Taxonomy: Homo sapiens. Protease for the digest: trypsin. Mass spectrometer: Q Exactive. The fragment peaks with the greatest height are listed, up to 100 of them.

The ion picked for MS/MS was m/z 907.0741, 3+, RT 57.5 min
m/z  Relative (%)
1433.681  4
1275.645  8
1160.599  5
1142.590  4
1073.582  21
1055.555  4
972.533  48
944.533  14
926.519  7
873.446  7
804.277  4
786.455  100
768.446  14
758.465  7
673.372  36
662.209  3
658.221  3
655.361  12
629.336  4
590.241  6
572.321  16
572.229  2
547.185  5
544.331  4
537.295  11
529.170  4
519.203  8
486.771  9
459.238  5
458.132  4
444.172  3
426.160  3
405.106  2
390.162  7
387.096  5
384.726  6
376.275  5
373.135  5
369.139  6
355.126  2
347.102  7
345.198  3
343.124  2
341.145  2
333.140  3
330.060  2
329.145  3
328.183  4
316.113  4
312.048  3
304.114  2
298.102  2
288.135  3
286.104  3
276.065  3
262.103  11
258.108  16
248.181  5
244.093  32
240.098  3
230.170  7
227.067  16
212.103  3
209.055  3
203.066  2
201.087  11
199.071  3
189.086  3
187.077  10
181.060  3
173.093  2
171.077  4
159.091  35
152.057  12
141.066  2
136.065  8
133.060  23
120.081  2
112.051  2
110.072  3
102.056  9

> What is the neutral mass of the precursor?
Applying (m/z − 1.00728) × 3 yields 2718.200 Da.

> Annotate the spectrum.
y_1 376.275; b_1 345.198; b_2 459.238; b_3 572.321; b_4 673.372; b_5 786.455; b_6 972.533; b_7 1073.582; b_4-H2O 655.361; b_5-H2O 768.446; b_8-H3PO4 1142.590; a_3 544.331; a_5 758.465; a_6 944.533; internal EQ-H2O 240.098; internal EQ 258.108; internal WT 288.135; internal GEE-H2O 298.102; internal GEE 316.113; internal GEEQ 444.172; immonium E 102.056; immonium W 159.091; whole tag 230.170

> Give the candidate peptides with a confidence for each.
[TMT6plex]-DNLTLWTS[Phospho]DMQGDGEEQNK[TMT6plex]
Match confidence: 98%